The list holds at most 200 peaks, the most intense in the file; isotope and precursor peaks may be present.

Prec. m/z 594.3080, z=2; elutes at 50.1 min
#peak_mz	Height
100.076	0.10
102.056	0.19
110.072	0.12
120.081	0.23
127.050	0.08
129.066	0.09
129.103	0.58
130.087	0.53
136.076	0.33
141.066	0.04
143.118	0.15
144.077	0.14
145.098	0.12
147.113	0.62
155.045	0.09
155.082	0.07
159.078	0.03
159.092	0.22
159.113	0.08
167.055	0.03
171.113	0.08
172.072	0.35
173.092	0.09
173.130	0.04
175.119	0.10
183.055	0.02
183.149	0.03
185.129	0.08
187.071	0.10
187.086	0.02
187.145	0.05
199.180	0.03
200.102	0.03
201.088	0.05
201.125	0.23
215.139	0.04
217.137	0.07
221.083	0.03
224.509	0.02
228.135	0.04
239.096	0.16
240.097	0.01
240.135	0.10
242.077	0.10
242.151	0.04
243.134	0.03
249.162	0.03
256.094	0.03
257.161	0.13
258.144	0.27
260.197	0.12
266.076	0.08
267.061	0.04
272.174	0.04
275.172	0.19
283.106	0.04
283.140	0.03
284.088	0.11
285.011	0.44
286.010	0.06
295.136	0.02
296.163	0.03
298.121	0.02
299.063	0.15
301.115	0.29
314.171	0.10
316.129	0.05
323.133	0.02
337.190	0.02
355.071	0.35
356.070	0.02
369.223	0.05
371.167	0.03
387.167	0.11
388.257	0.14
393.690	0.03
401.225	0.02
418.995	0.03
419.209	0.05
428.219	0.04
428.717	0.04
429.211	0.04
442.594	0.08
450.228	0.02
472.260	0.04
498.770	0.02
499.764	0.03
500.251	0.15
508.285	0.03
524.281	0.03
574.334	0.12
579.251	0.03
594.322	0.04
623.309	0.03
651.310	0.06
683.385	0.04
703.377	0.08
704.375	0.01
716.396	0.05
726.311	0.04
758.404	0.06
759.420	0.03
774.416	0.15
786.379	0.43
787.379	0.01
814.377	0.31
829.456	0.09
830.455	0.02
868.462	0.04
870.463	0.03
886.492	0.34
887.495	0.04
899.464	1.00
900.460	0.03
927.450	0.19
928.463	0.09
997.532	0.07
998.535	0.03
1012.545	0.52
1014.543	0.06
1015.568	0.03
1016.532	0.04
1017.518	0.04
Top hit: NGELAEWIQK
Posterior probability: 99%
Molecular formula: C53H82N14O17; Protein: 4-alpha-glucanotransferase (FUT82_07830, A0A0B7GU09); Residues: 135-144; Measured neutral mass: 1186.601 Da
Fragment annotation:
m/z 102.06: imm. E
m/z 129.10: y1-18
m/z 130.09: y1-17
m/z 144.08: a2
m/z 147.11: y1
m/z 155.05: b2-17
m/z 159.09: imm. W
m/z 172.07: b2
m/z 257.16: y2-18
m/z 258.14: y2-17
m/z 275.17: y2
m/z 283.11: b3-18
m/z 284.09: b3-17
m/z 296.16: ELA-18 internal
m/z 301.12: b3
m/z 314.17: ELA internal
m/z 387.17: AEW internal
m/z 388.26: y3
m/z 429.21: EWI internal
m/z 500.25: LAEW internal
m/z 574.33: y4
m/z 703.38: y5
m/z 704.38: y5 iso1
m/z 774.42: y6

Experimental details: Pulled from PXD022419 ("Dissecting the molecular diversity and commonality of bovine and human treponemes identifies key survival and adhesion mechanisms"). enzyme=trypsin. MS instrument: Q Exactive.